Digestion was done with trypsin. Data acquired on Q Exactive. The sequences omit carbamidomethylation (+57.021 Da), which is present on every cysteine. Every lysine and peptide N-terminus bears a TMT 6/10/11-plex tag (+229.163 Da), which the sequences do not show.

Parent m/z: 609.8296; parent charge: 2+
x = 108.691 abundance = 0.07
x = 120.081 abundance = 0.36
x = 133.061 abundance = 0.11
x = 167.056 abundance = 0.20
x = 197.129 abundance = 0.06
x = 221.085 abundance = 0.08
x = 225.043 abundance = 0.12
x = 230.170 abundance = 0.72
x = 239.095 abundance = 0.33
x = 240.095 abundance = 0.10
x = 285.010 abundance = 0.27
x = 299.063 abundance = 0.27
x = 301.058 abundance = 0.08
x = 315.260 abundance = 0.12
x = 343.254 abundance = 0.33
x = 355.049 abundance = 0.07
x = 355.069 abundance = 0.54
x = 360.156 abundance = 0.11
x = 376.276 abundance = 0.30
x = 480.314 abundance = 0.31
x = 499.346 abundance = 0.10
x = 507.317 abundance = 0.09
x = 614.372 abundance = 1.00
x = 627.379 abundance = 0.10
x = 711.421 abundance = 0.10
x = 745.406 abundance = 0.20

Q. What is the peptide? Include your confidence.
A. IVGDPFDLN
Chance of being right: 0.98

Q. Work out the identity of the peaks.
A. y1 at 133.061 | b1 at 343.254 | b3 at 499.346 | b4 at 614.372 | b5 at 711.421 | a1 at 315.260 | internal DPF at 360.156 | imm. F at 120.081 | cleaved tag at 230.170

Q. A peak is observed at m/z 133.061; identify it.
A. m/z 133.061 = y1; the last residue (N), charge 1+.

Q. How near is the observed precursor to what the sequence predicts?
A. That is an error of -4.0 ppm, since the calculated m/z is 609.8320.

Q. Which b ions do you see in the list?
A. b1, b3, b4 and b5.